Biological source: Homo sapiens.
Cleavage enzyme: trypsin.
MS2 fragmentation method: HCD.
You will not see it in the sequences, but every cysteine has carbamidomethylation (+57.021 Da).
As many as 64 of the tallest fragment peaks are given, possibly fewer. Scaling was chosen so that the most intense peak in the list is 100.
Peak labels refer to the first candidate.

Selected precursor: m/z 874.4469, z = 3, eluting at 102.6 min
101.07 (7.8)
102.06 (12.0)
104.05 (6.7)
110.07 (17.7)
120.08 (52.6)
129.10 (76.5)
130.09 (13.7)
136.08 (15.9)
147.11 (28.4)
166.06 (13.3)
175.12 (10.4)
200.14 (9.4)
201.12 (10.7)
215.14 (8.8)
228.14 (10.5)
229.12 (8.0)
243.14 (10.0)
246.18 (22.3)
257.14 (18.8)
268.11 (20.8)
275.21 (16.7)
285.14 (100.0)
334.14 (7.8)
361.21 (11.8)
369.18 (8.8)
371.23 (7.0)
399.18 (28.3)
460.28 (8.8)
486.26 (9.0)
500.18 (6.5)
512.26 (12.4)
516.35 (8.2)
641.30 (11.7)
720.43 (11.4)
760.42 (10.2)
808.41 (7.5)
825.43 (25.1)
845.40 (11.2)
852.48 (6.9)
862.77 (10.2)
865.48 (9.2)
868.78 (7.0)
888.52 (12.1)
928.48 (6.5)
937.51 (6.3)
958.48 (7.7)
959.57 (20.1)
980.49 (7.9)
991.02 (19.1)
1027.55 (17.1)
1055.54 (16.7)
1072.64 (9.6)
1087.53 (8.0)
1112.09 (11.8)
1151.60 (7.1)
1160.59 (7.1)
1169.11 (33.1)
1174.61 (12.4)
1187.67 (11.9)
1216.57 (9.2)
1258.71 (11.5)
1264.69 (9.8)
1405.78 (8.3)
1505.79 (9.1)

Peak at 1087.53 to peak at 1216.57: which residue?
The residue mass of glutamate (E) is 129.04, which matches the gap of 129.04.

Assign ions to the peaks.
147.11 -> y1 +K; 275.21 -> y2 +K; 516.35 -> y4 +QI; 760.42 -> y6 +ED; 888.52 -> y7 +K; 1072.64 -> y9 +IA; 1187.67 -> y10 +D; 1258.71 -> y11 +A; 1405.78 -> y12 +F; 991.02 -> y17++; 1055.54 -> y18++ +E; 1112.09 -> y19++ +L; 1169.11 -> y20++ +N; 825.43 -> y21+++ +H; 285.14 -> b2 +FH; 399.18 -> b3 +N; 512.26 -> b4 +L; 641.30 -> b5 +E; 845.40 -> b7 +GF; 958.48 -> b8 +L; 1087.53 -> b9 +E; 1216.57 -> b10 +E; 129.10 -> y1-H2O; 130.09 -> y1-NH3; 1160.59 -> y20-NH3++; 257.14 -> a2; 868.78 -> parent-NH3+++; 200.14 -> int. AK; 201.12 -> int. DI-CO; 215.14 -> int. LE-CO; 228.14 -> int. NL; 229.12 -> int. DI; 243.14 -> int. LE; 334.14 -> int. EGF; 101.07 -> imm(Q); 102.06 -> imm(E); 110.07 -> imm(H); 120.08 -> imm(F)

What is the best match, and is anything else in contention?
FHNLEGFLEEFADIAKEDQIKK (prob. 99%)